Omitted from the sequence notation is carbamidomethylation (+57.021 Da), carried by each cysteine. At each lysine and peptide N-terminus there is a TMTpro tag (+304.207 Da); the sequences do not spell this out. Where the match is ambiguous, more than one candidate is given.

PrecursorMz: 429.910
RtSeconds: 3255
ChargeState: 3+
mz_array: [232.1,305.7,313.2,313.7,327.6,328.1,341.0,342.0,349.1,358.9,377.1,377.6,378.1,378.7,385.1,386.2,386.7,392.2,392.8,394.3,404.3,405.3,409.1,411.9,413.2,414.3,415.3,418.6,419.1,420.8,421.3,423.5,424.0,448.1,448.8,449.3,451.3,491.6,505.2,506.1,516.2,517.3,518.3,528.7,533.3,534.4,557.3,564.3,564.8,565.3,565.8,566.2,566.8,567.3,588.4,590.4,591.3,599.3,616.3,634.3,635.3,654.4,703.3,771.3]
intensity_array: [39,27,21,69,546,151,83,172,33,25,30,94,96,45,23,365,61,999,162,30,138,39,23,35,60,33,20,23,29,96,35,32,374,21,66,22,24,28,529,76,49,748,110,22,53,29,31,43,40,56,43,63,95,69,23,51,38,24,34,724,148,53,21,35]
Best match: VLHEICGR
Estimated confidence: 99%
Modifications: only the fixed ones | Explained intensity: 68% | Cleavages seen: 7 of 7 | Species: Streptomyces formicae | Measured neutral mass: 1286.708 Da
Explained peaks:
232.1 y_2
327.6 b_3^2
377.6 y_6-NH3^2 or y_6-H2O^2
386.2 y_6^2
392.2 y_3
404.3 b_1
405.3 b_1+i
424.0 precursor-H2O^3
505.2 y_4
506.1 y_4+i
517.3 b_2
518.3 b_2+i
557.3 b_7^2
634.3 y_5
635.3 y_5+i
654.4 b_3
771.3 y_6

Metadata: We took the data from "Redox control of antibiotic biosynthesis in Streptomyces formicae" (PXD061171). Sample source (organism): Streptomyces formicae. Conditions of this sample: material: whole-cell biomass; medium: SFM agar; time: 5 days growth. Cleaved with trypsin. Data were collected with CID fragmentation on Orbitrap Eclipse. The fragment scans are low resolution (about ±0.5 m/z).